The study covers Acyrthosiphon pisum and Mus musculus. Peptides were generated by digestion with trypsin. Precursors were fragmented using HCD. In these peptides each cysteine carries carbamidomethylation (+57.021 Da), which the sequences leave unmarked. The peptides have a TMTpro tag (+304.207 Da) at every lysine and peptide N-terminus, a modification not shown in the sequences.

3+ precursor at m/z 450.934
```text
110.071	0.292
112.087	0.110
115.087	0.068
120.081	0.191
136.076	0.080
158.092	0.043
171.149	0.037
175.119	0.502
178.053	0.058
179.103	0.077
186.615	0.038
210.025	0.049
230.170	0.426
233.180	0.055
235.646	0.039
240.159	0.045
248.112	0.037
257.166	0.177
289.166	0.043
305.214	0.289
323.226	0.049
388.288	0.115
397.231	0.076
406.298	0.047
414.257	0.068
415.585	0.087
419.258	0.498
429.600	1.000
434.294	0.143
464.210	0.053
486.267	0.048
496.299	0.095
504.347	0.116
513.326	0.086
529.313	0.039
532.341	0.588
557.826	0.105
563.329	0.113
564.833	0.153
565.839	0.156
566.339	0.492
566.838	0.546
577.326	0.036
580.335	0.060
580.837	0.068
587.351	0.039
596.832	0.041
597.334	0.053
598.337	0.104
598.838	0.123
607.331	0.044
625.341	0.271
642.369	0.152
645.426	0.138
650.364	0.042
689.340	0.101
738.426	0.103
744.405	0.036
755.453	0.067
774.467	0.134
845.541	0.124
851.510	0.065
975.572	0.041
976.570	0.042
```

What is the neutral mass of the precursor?
Using (m/z − 1.00728) × 3, the mass is 1349.780 Da.

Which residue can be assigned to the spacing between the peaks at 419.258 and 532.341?
Spacing 113.083 -> leucine or isoleucine (L/I), residue mass 113.084.

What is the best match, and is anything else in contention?
1) NLIEVM[Oxidation]RR - firm

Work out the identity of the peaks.
112.087: imm. R-NH3, 158.092: y1-NH3+, 175.119: y1+, 257.166: y4-CH4SO++, 289.166: y4++, 305.214: intact tag, 414.257: y3-CH4SO+, 419.258: b1+, 429.600: prec-CH4SO+++, 504.347: a2+, 513.326: y4-CH4SO+, 532.341: b2+, 577.326: y4+, 642.369: y5-CH4SO+, 645.426: b3+, 689.340: y5-NH3+, 755.453: y6-CH4SO+, 774.467: b4+